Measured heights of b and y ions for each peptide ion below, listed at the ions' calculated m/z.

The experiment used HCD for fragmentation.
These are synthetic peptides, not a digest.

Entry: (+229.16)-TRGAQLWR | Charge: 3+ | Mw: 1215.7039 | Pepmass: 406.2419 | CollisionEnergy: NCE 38
m=175.119 h=100 "y1"
m=237.645 h=3 "y3(2+)"
m=244.163 h=17 "b2(2+)"
m=272.674 h=3 "b3(2+)"
m=308.192 h=8 "b4(2+)"
m=331.218 h=14 "b1"
m=361.198 h=54 "y2"
m=372.222 h=79 "b5(2+)"
m=428.764 h=29 "b6(2+)"
m=443.754 h=7 "y7(2+)"
m=474.282 h=51 "y3"
m=487.319 h=2 "b2"
m=521.803 h=15 "b7(2+)"
m=602.341 h=21 "y4"
m=615.378 h=9 "b4"
m=673.378 h=11 "y5"
m=730.399 h=28 "y6"
m=743.436 h=13 "b5"
m=856.520 h=5 "b6"

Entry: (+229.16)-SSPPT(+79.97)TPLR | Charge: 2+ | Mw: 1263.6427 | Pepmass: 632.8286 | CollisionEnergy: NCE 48
m=175.119 h=81 "y1"
m=288.203 h=5 "y2"
m=317.202 h=50 "b1"
m=385.256 h=21 "y3"
m=404.234 h=100 "b2"
m=486.303 h=11 "y4"
m=501.287 h=5 "b3"

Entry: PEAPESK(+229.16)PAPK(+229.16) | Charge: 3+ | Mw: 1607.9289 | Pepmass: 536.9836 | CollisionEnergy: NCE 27
m=227.103 h=55 "b2"
m=298.140 h=68 "b3"
m=321.213 h=4 "y4(2+)"
m=376.276 h=4 "y1"
m=473.328 h=31 "y2"
m=484.766 h=52 "b7(2+)"
m=499.842 h=7 "y5(2+)"
m=543.358 h=12 "y6(2+)"
m=544.366 h=4 "y3"
m=568.811 h=12 "b9(2+)"
m=641.418 h=62 "y4"
m=656.405 h=100 "y8(2+)"
m=691.924 h=44 "y9(2+)"
m=756.445 h=14 "y10(2+)"

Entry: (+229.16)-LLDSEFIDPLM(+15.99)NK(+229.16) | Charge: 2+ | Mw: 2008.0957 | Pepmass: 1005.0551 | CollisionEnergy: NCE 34
m=343.254 h=62 "b1"
m=376.276 h=31 "y1"
m=456.338 h=35 "b2"
m=490.319 h=28 "y2"
m=571.365 h=100 "b3"
m=637.354 h=7 "y3"
m=658.397 h=12 "b4"
m=787.440 h=28 "b5"
m=847.491 h=53 "y5"
m=934.508 h=23 "b6"
m=962.518 h=8 "y6"
m=1047.592 h=15 "b7"
m=1075.602 h=3 "y7"
m=1162.619 h=59 "b8"
m=1222.670 h=1 "y8"
m=1372.756 h=1 "b10"
m=1438.745 h=1 "y10"

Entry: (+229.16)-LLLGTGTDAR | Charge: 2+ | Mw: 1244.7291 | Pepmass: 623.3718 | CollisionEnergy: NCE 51
m=175.119 h=58 "y1"
m=246.156 h=100 "y2"
m=343.254 h=62 "b1"
m=361.183 h=2 "y3"
m=456.338 h=37 "b2"
m=519.252 h=1 "y5"
m=569.422 h=11 "b3"
m=626.444 h=9 "b4"
m=677.321 h=2 "y7"
m=727.492 h=2 "b5"
m=784.513 h=1 "b6"

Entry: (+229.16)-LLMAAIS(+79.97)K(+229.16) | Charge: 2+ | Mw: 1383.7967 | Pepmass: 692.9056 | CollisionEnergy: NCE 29
m=343.254 h=69 "b1"
m=376.276 h=100 "y1"
m=456.338 h=43 "b2"
m=587.379 h=42 "b3"
m=658.416 h=38 "b4"
m=729.453 h=25 "b5"
m=798.432 h=13 "y5"
m=842.537 h=12 "b6"
m=1042.557 h=16 "y7"

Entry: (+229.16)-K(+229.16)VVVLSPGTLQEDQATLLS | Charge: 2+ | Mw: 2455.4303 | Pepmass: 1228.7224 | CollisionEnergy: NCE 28
m=219.134 h=4 "y2"
m=587.428 h=8 "b1"
m=670.439 h=3 "b9(2+)"
m=686.497 h=5 "b2"
m=726.981 h=3 "b10(2+)"
m=785.565 h=17 "b3"
m=791.011 h=12 "b11(2+)"
m=855.532 h=21 "b12(2+)"
m=884.633 h=21 "b4"
m=913.045 h=47 "b13(2+)"
m=977.075 h=58 "b14(2+)"
m=997.717 h=43 "b5"
m=1012.593 h=100 "b15(2+)"
m=1063.117 h=96 "b16(2+)"
m=1084.749 h=56 "b6"
m=1119.659 h=76 "b17(2+)"
m=1176.201 h=83 "b18(2+)"
m=1339.871 h=8 "b9"
m=1372.695 h=12 "y13"
m=1452.955 h=13 "b10"
m=1581.014 h=4 "b11"

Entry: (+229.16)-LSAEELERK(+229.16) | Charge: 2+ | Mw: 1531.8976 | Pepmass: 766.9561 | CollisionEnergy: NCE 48
m=343.254 h=77 "b1"
m=376.276 h=100 "y1"
m=430.286 h=64 "b2"
m=501.323 h=33 "b3"
m=532.377 h=21 "y2"
m=630.366 h=59 "b4"
m=661.419 h=6 "y3"
m=759.409 h=56 "b5"
m=774.503 h=15 "y4"
m=872.493 h=11 "b6"
m=903.546 h=7 "y5"
m=1001.535 h=13 "b7"
m=1157.636 h=4 "b8"
m=1190.658 h=6 "y8"

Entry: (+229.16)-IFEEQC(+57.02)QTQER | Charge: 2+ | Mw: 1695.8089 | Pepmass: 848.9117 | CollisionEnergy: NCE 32
m=175.119 h=58 "y1"
m=304.162 h=8 "y2"
m=343.254 h=92 "b1"
m=432.220 h=10 "y3"
m=490.323 h=31 "b2"
m=533.268 h=12 "y4"
m=619.365 h=44 "b3"
m=661.326 h=10 "y5"
m=748.408 h=41 "b4"
m=821.357 h=17 "y6"
m=876.466 h=40 "b5"
m=949.416 h=34 "y7"
m=1036.497 h=19 "b6"
m=1078.458 h=37 "y8"
m=1164.556 h=17 "b7"
m=1207.501 h=28 "y9"
m=1265.603 h=10 "b8"
m=1354.569 h=100 "y10"
m=1393.662 h=6 "b9"
m=1522.704 h=22 "b10"

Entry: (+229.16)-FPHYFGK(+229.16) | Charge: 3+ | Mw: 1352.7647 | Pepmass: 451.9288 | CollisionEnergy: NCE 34
m=290.686 h=3 "y3(2+)"
m=306.179 h=100 "b3(2+)"
m=372.218 h=1 "y4(2+)"
m=376.276 h=11 "y1"
m=377.239 h=82 "b1"
m=387.710 h=17 "b4(2+)"
m=433.297 h=88 "y2"
m=440.748 h=2 "y5(2+)"
m=461.245 h=2 "b5(2+)"
m=474.291 h=42 "b2"
m=489.274 h=3 "y6(2+)"
m=580.366 h=89 "y3"
m=611.350 h=54 "b3"
m=743.429 h=23 "y4"
m=774.414 h=1 "b4"

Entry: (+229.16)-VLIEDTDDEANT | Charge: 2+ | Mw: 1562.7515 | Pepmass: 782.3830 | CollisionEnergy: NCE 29
m=120.066 h=4 "y1"
m=234.108 h=31 "y2"
m=305.146 h=6 "y3"
m=329.239 h=17 "b1"
m=442.323 h=32 "b2"
m=555.407 h=92 "b3"
m=684.449 h=65 "b4"
m=799.476 h=69 "b5"
m=900.524 h=31 "b6"
m=1015.551 h=57 "b7"
m=1130.578 h=75 "b8"
m=1259.620 h=95 "b9"
m=1330.658 h=100 "b10"

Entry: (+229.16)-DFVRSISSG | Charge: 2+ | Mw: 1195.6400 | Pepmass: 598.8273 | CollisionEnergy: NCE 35
m=163.071 h=50 "y2"
m=250.103 h=35 "y3"
m=345.197 h=86 "b1"
m=363.187 h=3 "y4"
m=374.221 h=86 "b4(2+)"
m=417.737 h=46 "b5(2+)"
m=474.279 h=20 "b6(2+)"
m=492.266 h=51 "b2"
m=517.795 h=31 "b7(2+)"
m=561.311 h=33 "b8(2+)"
m=591.334 h=64 "b3"
m=606.321 h=13 "y6"
m=705.389 h=25 "y7"
m=747.435 h=4 "b4"
m=852.457 h=100 "y8"
m=947.551 h=3 "b6"

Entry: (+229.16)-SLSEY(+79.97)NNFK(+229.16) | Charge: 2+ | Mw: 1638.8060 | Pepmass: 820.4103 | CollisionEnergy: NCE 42
m=317.202 h=100 "b1"
m=376.276 h=65 "y1"
m=430.286 h=50 "b2"
m=517.318 h=31 "b3"
m=523.344 h=37 "y2"
m=637.387 h=18 "y3"
m=646.361 h=35 "b4"
m=751.430 h=13 "y4"
m=889.391 h=7 "b5"
m=994.460 h=4 "y5"
m=1003.434 h=8 "b6"
m=1117.476 h=9 "b7"
m=1123.502 h=2 "y6"
m=1210.534 h=3 "y7"
m=1264.545 h=3 "b8"

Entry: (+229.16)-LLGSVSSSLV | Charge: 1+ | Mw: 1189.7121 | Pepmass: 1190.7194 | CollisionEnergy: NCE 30
m=231.170 h=1 "y2"
m=343.254 h=84 "b1"
m=456.338 h=78 "b2"
m=492.266 h=1 "y5"
m=513.360 h=41 "b3"
m=600.392 h=100 "b4"
m=699.460 h=78 "b5"
m=786.492 h=55 "b6"
m=848.472 h=4 "y9"
m=873.524 h=35 "b7"
m=960.556 h=53 "b8"
m=1073.640 h=32 "b9"